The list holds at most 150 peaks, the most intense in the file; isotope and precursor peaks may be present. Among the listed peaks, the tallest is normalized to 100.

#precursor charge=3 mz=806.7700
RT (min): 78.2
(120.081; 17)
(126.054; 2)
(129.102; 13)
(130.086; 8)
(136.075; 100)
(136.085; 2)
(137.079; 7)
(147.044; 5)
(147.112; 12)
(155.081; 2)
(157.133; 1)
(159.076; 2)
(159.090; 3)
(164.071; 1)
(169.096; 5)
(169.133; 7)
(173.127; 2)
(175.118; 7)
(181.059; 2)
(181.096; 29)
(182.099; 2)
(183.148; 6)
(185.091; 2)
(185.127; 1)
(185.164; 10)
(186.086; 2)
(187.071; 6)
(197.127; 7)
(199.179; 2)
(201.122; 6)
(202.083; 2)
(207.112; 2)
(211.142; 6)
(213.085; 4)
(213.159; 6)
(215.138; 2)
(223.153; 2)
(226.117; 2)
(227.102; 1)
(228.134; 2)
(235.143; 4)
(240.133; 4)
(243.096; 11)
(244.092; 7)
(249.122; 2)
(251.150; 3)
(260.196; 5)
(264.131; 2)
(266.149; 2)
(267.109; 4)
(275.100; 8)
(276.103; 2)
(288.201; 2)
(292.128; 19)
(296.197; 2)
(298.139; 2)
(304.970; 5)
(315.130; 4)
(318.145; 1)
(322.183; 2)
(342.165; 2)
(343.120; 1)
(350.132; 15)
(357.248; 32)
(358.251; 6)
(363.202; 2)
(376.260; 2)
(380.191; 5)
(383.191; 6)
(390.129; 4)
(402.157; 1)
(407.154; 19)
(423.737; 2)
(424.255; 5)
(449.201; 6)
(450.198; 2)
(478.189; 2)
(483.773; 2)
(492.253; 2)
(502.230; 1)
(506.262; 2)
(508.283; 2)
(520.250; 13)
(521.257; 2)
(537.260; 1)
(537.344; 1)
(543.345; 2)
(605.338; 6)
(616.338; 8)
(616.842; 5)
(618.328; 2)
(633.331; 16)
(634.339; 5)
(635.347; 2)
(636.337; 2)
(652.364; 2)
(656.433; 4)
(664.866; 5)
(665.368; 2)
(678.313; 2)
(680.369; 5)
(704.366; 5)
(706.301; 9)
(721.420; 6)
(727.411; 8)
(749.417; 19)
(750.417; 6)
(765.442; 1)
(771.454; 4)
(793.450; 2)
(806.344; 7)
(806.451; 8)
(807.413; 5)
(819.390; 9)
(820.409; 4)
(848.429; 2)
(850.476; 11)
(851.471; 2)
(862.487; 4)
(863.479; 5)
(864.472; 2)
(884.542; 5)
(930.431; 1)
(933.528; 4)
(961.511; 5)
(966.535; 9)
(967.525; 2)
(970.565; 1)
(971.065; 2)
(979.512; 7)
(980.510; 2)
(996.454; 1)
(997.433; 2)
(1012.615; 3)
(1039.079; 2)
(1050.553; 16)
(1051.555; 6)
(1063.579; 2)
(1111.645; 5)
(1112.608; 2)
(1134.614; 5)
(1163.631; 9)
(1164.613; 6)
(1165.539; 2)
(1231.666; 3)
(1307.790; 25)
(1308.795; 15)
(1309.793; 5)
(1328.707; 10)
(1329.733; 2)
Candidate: YQDAPGVEHIPVVQIDLSVPLK via the M+1 peak [high, 90%]
Modified residues: none
Elemental formula: C111H177N27O33
Calculated monoisotopic mass: 2416.3002 Da
Matched intensity: 42%
Bonds covered: 12 of 21
Order not fixed by the main ion series: Y1-Q2, P5-H9, P11-Q14, S18-V19
Interpreted peaks: 136.08 -> Y immonium; 357.25 -> y(3); 1307.79 -> y(12); 292.13 -> b(2); 407.15 -> b(3); 633.33 -> PGVEHI internal; 1308.80 -> y(12) 13C; 129.10 -> y(1)-18; 520.25 -> PGVEH internal; 147.11 -> y(1); 275.10 -> b(2)-17; 130.09 -> y(1)-17; 137.08 -> Y immonium 13C; 383.19 -> PGVE internal; 358.25 -> y(3) 13C; 634.34 -> PGVEHI internal 13C; 884.54 -> y(8); 424.26 -> PVVQ internal; 380.19 -> EHI internal; 1309.79 -> y(12) 13C2; 260.20 -> y(2); 315.13 -> QDA internal; 656.43 -> y(6); 771.45 -> y(7); 390.13 -> b(3)-17; 652.36 -> PVVQID internal; 478.19 -> b(4); 971.07 -> y(18)^2 13C; 296.20 -> PVV internal; 543.35 -> y(5); 521.26 -> PGVEH internal 13C; 264.13 -> a(2); 450.20 -> a(4); 226.12 -> APG internal; 276.10 -> b(2)-17 13C; 635.35 -> PGVEHI internal 13C2; 997.43 -> b(9); 970.57 -> y(18)^2

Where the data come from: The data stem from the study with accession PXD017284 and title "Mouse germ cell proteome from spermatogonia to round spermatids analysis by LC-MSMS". The material is from Mus musculus. Sample details: material: male germ cells; fraction: fraction 3. Digestion was done with trypsin. Fragmentation: HCD; instrument: Q Exactive HF.